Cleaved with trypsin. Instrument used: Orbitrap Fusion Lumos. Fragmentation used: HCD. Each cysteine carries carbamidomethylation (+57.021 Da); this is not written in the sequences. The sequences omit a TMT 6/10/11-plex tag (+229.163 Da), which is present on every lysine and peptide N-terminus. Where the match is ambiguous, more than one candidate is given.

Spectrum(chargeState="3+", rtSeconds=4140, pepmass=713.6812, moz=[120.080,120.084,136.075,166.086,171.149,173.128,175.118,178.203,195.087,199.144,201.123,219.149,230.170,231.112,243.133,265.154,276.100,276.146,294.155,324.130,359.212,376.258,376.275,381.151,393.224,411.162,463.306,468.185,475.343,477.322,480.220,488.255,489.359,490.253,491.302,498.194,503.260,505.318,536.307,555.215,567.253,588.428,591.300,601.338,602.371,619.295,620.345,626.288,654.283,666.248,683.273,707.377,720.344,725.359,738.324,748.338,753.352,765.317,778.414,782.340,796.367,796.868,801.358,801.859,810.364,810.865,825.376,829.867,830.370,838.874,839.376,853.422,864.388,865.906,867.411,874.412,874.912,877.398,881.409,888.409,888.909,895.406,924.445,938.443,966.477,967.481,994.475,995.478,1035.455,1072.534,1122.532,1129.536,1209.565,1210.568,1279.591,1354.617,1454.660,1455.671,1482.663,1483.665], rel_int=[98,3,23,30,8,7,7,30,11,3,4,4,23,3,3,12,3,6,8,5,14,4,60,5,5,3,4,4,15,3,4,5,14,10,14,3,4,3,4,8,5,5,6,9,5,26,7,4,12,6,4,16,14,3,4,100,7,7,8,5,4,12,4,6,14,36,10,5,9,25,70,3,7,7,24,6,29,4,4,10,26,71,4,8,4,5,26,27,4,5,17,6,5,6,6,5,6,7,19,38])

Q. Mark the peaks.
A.
166.086,y1 +F
265.154,y2 +V
359.212,b1 +E
490.253,b2 +M
619.295,b3 +E
748.338,b4 +E
895.406,b5 +F
994.475,b6 +V
1122.532,b7 +Q
1209.565,b8 +S
1482.663,b11 +SGE
810.364,b12++ +H
838.874,b13++ +G
888.409,b14++ +V
877.398,b5-H2O
801.358,b12-H2O++
829.867,b13-H2O++
591.300,a3
720.344,a4
867.411,a5
966.477,a6
1454.660,a11
294.155,internal HGV
324.130,internal GEH
381.151,internal GEHG
393.224,internal HGVV
411.162,internal SGEH
120.080,Imm-F
230.170,whole tag
801.859,b12-H2O++ isotope
830.370,b13-H2O++ isotope
995.478,b6 isotope
1210.568,b8 isotope
1455.671,a11 isotope

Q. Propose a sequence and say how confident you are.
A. EMEEFVQSSGEHGVVVF
Assignment confidence: 99%

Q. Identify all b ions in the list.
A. b1, b2, b3, b4, b5, b6, b7, b8, b11, b12, b13 and b14.

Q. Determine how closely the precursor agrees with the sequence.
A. With a calculated m/z of 713.6804, the error comes to +1.1 ppm.

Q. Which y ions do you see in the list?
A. y1 and y2.